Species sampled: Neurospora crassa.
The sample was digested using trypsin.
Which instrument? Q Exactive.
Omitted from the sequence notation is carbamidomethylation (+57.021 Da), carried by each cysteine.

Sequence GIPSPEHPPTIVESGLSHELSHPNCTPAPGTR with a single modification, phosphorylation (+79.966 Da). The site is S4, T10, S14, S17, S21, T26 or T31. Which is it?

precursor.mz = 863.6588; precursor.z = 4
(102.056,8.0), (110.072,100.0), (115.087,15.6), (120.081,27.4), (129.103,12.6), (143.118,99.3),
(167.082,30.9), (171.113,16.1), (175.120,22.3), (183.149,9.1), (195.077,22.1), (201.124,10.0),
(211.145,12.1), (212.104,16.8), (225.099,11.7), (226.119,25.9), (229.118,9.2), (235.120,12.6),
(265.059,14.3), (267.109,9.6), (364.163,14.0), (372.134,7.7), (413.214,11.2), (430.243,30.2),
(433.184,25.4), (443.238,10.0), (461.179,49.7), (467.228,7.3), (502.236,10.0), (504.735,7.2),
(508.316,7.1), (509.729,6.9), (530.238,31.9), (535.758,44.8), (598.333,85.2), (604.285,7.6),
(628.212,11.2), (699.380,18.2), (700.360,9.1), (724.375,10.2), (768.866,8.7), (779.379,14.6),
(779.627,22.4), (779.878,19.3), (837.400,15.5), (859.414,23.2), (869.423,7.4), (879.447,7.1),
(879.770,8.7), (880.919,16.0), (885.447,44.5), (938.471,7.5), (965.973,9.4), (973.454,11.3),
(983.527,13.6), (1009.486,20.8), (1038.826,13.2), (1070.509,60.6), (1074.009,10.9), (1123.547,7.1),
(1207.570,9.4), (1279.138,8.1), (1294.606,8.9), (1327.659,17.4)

It sits on S4: GIPS(ph)PEHPPTIVESGLSHELSHPNCTPAPGTR. Localization to S4 is in line with y25+++ at 885.447, y24++ at 1279.138 and y25++ at 1327.659; localization to T10 is not. Agreement with y25+++ at 885.447, y19++ at 1009.486 and y25++ at 1327.659 is found for S4 but not for S14. y25+++ at 885.447, y19++ at 1009.486 and y25++ at 1327.659 can be matched with the modification on S4, but not with it on S17.

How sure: 98%
Fragment annotation:
  102.056 immonium E
  110.072 immonium H
  143.118 a2
  171.113 b2
  175.120 y1
  183.149 int. IP-CO
  201.124 int. LS
  211.145 int. IP
  212.104 int. PN
  225.099 int. SH
  226.119 int. APG
  229.118 int. VE
  235.120 int. HP
  265.059 int. PS(ph)
  267.109 int. EH
  364.163 int. PEH
  372.134 int. PNC
  413.214 y4-NH3
  430.243 y4
  467.228 int. LSHE
  508.316 int. PPTIV
  535.758 y10++
  598.333 y6
  604.285 y11++
  628.212 int. PS(ph)PEH
  699.380 y7
  768.866 y14++
  837.400 y15++
  859.414 y8
  880.919 y16++
  885.447 y25+++
  965.973 y18++
  973.454 y9
  1009.486 y19++
  1070.509 y10
  1074.009 y20++
  1123.547 y21++
  1207.570 y11
  1279.138 y24++
  1294.606 y12
  1327.659 y25++